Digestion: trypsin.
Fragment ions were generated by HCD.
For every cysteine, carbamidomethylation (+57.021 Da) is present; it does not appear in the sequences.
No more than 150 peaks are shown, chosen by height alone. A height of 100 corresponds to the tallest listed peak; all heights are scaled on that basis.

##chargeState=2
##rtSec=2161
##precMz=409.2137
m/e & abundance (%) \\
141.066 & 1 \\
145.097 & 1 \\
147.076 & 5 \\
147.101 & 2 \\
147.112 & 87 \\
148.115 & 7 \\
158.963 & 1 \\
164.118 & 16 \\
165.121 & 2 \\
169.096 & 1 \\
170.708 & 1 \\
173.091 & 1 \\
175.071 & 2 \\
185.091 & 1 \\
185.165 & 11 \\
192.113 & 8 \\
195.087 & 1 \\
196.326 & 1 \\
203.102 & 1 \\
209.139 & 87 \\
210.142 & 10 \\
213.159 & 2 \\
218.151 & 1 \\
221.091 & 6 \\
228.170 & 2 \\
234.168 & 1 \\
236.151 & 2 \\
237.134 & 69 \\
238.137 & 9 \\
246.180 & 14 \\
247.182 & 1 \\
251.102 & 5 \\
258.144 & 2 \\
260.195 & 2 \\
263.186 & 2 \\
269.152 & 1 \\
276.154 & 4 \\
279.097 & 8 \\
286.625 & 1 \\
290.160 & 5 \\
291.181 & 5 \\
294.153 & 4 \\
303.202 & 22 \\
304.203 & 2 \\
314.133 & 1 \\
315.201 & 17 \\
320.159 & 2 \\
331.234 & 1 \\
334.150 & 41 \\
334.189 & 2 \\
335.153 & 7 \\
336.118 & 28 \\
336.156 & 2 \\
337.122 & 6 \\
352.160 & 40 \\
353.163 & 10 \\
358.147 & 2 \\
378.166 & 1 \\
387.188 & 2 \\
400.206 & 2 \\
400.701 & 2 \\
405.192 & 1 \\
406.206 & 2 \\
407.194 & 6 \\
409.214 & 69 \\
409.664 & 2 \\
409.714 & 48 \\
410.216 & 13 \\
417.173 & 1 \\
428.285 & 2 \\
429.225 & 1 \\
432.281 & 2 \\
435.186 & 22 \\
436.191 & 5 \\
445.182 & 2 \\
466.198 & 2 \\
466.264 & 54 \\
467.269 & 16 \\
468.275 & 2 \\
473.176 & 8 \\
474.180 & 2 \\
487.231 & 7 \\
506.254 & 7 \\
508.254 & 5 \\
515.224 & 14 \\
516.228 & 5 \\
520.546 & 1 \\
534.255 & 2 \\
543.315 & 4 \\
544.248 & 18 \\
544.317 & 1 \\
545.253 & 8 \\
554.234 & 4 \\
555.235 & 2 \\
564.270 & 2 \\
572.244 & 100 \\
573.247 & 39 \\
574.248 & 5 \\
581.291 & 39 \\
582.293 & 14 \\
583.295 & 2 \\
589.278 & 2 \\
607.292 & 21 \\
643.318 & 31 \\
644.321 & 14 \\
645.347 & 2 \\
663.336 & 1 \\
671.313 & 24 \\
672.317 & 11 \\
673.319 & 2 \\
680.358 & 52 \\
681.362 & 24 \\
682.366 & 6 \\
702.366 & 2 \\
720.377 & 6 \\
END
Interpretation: HVDYGVK
Conf.: 99%
Also possible: none in contention
Formula: C37H56N10O11 | Monoisotopic mass: 816.4130 Da | Mass error: -0.2 ppm | Matched intensity: 85% | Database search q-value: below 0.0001 | Measured neutral mass: 816.413 Da | Order not shown by the fragments: none
Peak annotations: b5 572.244; a2 209.139; y1 147.112; precursor^2 409.214; b2 237.134; y4 466.264; y6 680.358; precursor^2 iso1 409.714; b3-H2O 334.150; b3 352.160; y5 581.291; b5 iso1 573.247; a6 643.318; internal-DYG 336.118; y6 iso1 681.362; b6 671.313; y3 303.202; internal-VDYG 435.186; a5 544.248; y4 iso1 467.269; a6 iso1 644.321; y2 246.180; y5 iso1 582.293; b4 515.224; precursor^2 iso2 410.216; b6 iso1 672.317; b3 iso1 353.163; a2 iso1 210.142; b2 iso1 238.137; a5 iso1 545.253; internal-DY 279.097; b3-H2O iso1 335.153; a4 487.231; y1 iso1 148.115; internal-YG 221.091; internal-DYG iso1 337.122; y6 iso2 682.366; b4 iso1 516.228; b5 iso2 574.248; internal-DY-CO 251.102; internal-VDYG iso1 436.191; b5-H2O 554.234; precursor-NH3^2 400.701; b3-H2O iso2 336.156; b5-H2O iso1 555.235; precursor-H2O^2 400.206; internal-YGV 320.159; y5-NH3 564.270; b6 iso2 673.319; y3 iso1 304.203; y4 iso2 468.275; y5 iso2 583.295; y2-H2O 228.170; internal-VDY 378.166; b5^2 286.625; y2 iso1 247.182; y6-NH3 663.336